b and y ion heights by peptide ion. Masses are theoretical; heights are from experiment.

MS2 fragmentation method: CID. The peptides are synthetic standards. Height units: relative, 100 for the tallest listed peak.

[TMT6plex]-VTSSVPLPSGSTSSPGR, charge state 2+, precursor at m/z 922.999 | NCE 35
  329.239  8 <b1>
  430.286  4 <b2>
  503.257  1 <y5>
  517.318  6 <b3>
  604.350  29 <b4>
  703.419  36 <b5>
  748.358  2 <y8>
  800.472  3 <b6>
  835.390  1 <y9>
  913.556  23 <b7>
  932.443  16 <y10>
  1045.527  2 <y11>
  1097.640  1 <b9>
  1142.580  100 <y12>
  1241.694  9 <b11>
  1328.680  6 <y14>
  1415.713  8 <y15>
  1429.774  1 <b13>
  1516.760  20 <y16>

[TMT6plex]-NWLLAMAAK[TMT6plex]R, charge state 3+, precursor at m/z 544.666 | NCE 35
  175.119  18 <y1>
  266.692  3 <y2(2+)>
  302.211  4 <y3(2+)>
  337.729  5 <y4(2+)>
  344.213  19 <b1>
  403.249  9 <y5(2+)>
  438.768  13 <y6(2+)>
  495.310  24 <y7(2+)>
  530.292  51 <b2>
  532.377  10 <y2>
  551.852  12 <y8(2+)>
  603.414  12 <y3>
  643.377  54 <b3>
  644.892  50 <y9(2+)>
  674.451  24 <y4>
  729.439  100 <b9(2+)>
  756.461  36 <b4>
  805.492  12 <y5>
  827.498  46 <b5>
  876.529  15 <y6>
  958.538  9 <b6>
  989.613  10 <y7>
  1029.575  5 <b7>
  1100.612  4 <b8>
  1102.697  4 <y8>

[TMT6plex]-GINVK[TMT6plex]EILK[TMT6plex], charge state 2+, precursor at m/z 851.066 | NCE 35
  287.192  11 <b1>
  366.247  1 <y4(2+)>
  376.276  93 <y1>
  400.276  16 <b2>
  485.826  25 <b5(2+)>
  489.360  52 <y2>
  514.319  50 <b3>
  544.876  18 <y5(2+)>
  550.347  57 <b6(2+)>
  594.410  23 <y6(2+)>
  602.444  58 <y3>
  606.889  64 <b7(2+)>
  613.387  30 <b4>
  651.431  45 <y7(2+)>
  663.431  61 <b8(2+)>
  707.974  25 <y8(2+)>
  731.486  47 <y4>
  970.645  44 <b5>
  1088.744  63 <y5>
  1099.688  100 <b6>
  1187.813  24 <y6>
  1212.772  66 <b7>
  1301.856  39 <y7>
  1325.856  81 <b8>
  1414.940  6 <y8>

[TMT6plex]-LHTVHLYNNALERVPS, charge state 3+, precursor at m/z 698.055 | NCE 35
  203.103  4 <y2>
  291.184  1 <b3(2+)>
  302.171  3 <y3>
  343.254  12 <b1>
  386.222  4 <y7(2+)>
  409.248  43 <b5(2+)>
  443.243  1 <y8(2+)>
  458.272  15 <y4>
  465.790  28 <b6(2+)>
  480.313  5 <b2>
  500.265  1 <y9(2+)>
  547.321  19 <b7(2+)>
  581.361  14 <b3>
  587.315  15 <y5>
  604.343  14 <b8(2+)>
  638.338  7 <y11(2+)>
  661.364  26 <b9(2+)>
  680.429  68 <b4>
  706.868  5 <y12(2+)>
  753.425  8 <b11(2+)>
  756.402  3 <y13(2+)>
  771.436  9 <y7>
  817.488  19 <b5>
  875.455  3 <y15(2+)>
  885.479  14 <y8>
  895.997  19 <b13(2+)>
  930.572  4 <b6>
  945.531  100 <b14(2+)>
  999.522  18 <y9>
  1162.585  20 <y10>
  1275.669  5 <y11>

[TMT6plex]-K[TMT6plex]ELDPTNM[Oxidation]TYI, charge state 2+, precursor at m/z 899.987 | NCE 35
  396.213  1 <y3>
  543.248  3 <y4>
  571.845  3 <b6(2+)>
  587.428  3 <b1>
  628.866  10 <b7(2+)>
  702.384  14 <b8(2+)>
  716.471  5 <b2>
  752.908  23 <b9(2+)>
  829.555  8 <b3>
  834.439  30 <b10(2+)>
  855.392  37 <y7>
  944.582  100 <b4>
  970.419  2 <y8>
  1142.682  5 <b6>
  1256.725  5 <b7>
  1403.760  1 <b8>

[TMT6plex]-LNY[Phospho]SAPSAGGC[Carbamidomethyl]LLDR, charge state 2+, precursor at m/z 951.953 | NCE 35
  290.146  1 <y2>
  343.254  15 <b1>
  403.230  6 <y3>
  431.216  2 <y8(2+)>
  457.297  11 <b2>
  474.732  27 <y9(2+)>
  516.314  4 <y4>
  558.777  3 <y11(2+)>
  602.293  6 <y12(2+)>
  676.345  6 <y5>
  700.327  68 <b3>
  723.808  2 <y13(2+)>
  733.366  15 <y6>
  787.359  31 <b4>
  790.388  29 <y7>
  858.396  82 <b5>
  861.425  29 <y8>
  955.449  1 <b6>
  1042.481  11 <b7>
  1045.510  100 <y10>
  1113.518  6 <b8>
  1116.547  19 <y11>
  1170.539  11 <b9>
  1203.579  19 <y12>
  1227.561  10 <b10>
  1387.591  7 <b11>
  1446.608  11 <y13>
  1500.676  5 <b12>
  1560.651  18 <y14>
  1613.760  7 <b13>
  1728.786  43 <b14>

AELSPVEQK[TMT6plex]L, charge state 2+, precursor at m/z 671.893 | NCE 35
  201.087  4 <b2>
  314.171  4 <b3>
  401.203  18 <b4>
  423.268  3 <y5(2+)>
  471.795  76 <y6(2+)>
  489.360  16 <y2>
  498.256  9 <b5>
  515.311  48 <y7(2+)>
  571.853  33 <y8(2+)>
  597.324  26 <b6>
  606.345  100 <b9(2+)>
  617.418  18 <y3>
  636.374  8 <y9(2+)>
  726.367  7 <b7>
  746.461  17 <y4>
  845.529  6 <y5>
  854.425  7 <b8>
  942.582  73 <y6>
  1029.614  14 <y7>
  1142.698  1 <y8>

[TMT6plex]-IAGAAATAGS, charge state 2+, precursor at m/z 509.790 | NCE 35
  234.108  8 <y3>
  335.156  38 <y4>
  343.254  15 <b1>
  406.193  23 <y5>
  471.313  8 <b3>
  477.230  31 <y6>
  542.350  15 <b4>
  605.289  8 <y8>
  613.387  23 <b5>
  676.326  15 <y9>
  684.424  100 <b6>
  785.472  92 <b7>
  856.509  46 <b8>

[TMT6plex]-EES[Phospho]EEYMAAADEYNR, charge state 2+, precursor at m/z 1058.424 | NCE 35
  359.213  11 <b1>
  452.225  7 <y3>
  488.255  10 <b2>
  520.727  1 <y9(2+)>
  581.268  38 <y4>
  602.259  9 <y10(2+)>
  666.780  4 <y11(2+)>
  696.295  9 <y5>
  731.301  2 <y12(2+)>
  767.332  14 <y6>
  784.296  10 <b4>
  814.800  10 <y13(2+)>
  838.369  19 <y7>
  879.322  7 <y14(2+)>
  909.406  21 <y8>
  913.339  16 <b5>
  1040.447  100 <y9>
  1076.402  6 <b6>
  1203.510  17 <y10>
  1207.443  11 <b7>
  1278.480  11 <b8>
  1332.552  13 <y11>
  1349.517  10 <b9>
  1420.554  6 <b10>
  1461.595  8 <y12>
  1535.581  10 <b11>
  1628.593  2 <y13>
  1664.624  3 <b12>
  1757.636  2 <y14>
  1827.687  1 <b13>
  1941.730  5 <b14>

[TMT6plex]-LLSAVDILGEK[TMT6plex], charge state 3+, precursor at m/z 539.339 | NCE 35
  338.216  6 <y4(2+)>
  343.254  2 <b1>
  376.276  28 <y1>
  394.758  2 <y5(2+)>
  452.271  1 <y6(2+)>
  456.338  4 <b2>
  501.805  2 <y7(2+)>
  505.318  30 <y2>
  543.370  1 <b3>
  562.340  100 <y3>
  614.407  1 <b4>
  637.382  7 <y10(2+)>
  675.424  9 <y4>
  713.476  2 <b5>
  828.503  11 <b6>
  941.587  13 <b7>

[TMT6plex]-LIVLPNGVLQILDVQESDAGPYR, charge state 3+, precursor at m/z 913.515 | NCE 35
  338.182  5 <y2>
  343.254  12 <b1>
  383.180  5 <y7(2+)>
  435.235  18 <y3>
  447.701  12 <y8(2+)>
  456.338  12 <b2>
  492.257  48 <y4>
  555.407  40 <b3>
  561.265  5 <y10(2+)>
  563.294  22 <y5>
  668.491  52 <b4>
  675.320  8 <y12(2+)>
  678.321  27 <y6>
  731.862  25 <y13(2+)>
  765.353  38 <y7>
  795.892  18 <y14(2+)>
  852.434  27 <y15(2+)>
  879.586  67 <b6>
  894.395  100 <y8>
  901.968  22 <y16(2+)>
  930.479  5 <y17(2+)>
  936.608  5 <b7>
  1022.454  35 <y9>
  1035.676  22 <b8>
  1036.026  15 <y19(2+)>
  1092.568  10 <y20(2+)>
  1121.522  22 <y10>
  1142.103  15 <y21(2+)>
  1148.760  10 <b9>
  1198.645  8 <y22(2+)>
  1236.549  18 <y11>
  1276.819  18 <b10>
  1349.633  18 <y12>
  1389.903  12 <b11>
  1462.717  2 <y13>
  1502.987  8 <b12>
  1717.083  12 <b14>

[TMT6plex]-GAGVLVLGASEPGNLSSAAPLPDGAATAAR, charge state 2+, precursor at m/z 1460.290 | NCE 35
  415.250  3 <b3>
  489.278  2 <y5>
  514.319  22 <b4>
  617.337  71 <y7>
  627.403  41 <b5>
  726.471  46 <b6>
  732.363  3 <y8>
  829.416  28 <y9>
  839.555  37 <b7>
  896.577  23 <b8>
  942.500  4 <y10>
  967.614  33 <b9>
  976.987  2 <y21(2+)>
  1039.553  62 <y11>
  1041.016  24 <y23(2+)>
  1054.646  20 <b10>
  1097.559  2 <y24(2+)>
  1110.590  24 <y12>
  1147.093  2 <y25(2+)>
  1181.627  9 <y13>
  1183.688  62 <b11>
  1203.635  3 <y26(2+)>
  1253.169  3 <y27(2+)>
  1268.659  16 <y14>
  1280.741  4 <b12>
  1281.680  9 <y28(2+)>
  1337.763  5 <b13>
  1355.691  22 <y15>
  1468.775  4 <y16>
  1564.890  11 <b15>
  1582.818  5 <y17>
  1639.840  5 <y18>
  1651.922  6 <b16>
  1736.893  100 <y19>
  1738.954  22 <b17>
  1809.991  15 <b18>
  1865.935  8 <y20>
  1881.028  34 <b19>
  1952.967  19 <y21>

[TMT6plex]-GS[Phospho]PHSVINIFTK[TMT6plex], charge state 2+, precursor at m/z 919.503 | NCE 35
  287.192  2 <b1>
  376.276  22 <y1>
  454.190  8 <b2>
  477.323  5 <y2>
  532.339  1 <y7(2+)>
  575.855  1 <y8(2+)>
  624.392  9 <y3>
  644.385  2 <y9(2+)>
  688.302  6 <b4>
  692.911  3 <y10(2+)>
  731.868  100 <b11(2+)>
  737.476  5 <y4>
  775.334  7 <b5>
  776.410  6 <y11(2+)>
  851.519  12 <y5>
  874.402  43 <b6>
  964.603  12 <y6>
  987.486  5 <b7>
  1063.671  7 <y7>
  1101.529  3 <b8>
  1150.703  9 <y8>
  1214.613  4 <b9>
  1287.762  1 <y9>
  1361.682  4 <b10>
  1384.815  52 <y10>
  1462.729  5 <b11>

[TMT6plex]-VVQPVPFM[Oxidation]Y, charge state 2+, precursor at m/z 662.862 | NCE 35
  329.239  2 <b1>
  428.307  3 <b2>
  556.366  10 <b3>
  573.238  88 <y4>
  653.418  4 <b4>
  752.487  100 <b5>
  769.359  9 <y6>
  897.417  3 <y7>
  996.608  3 <b7>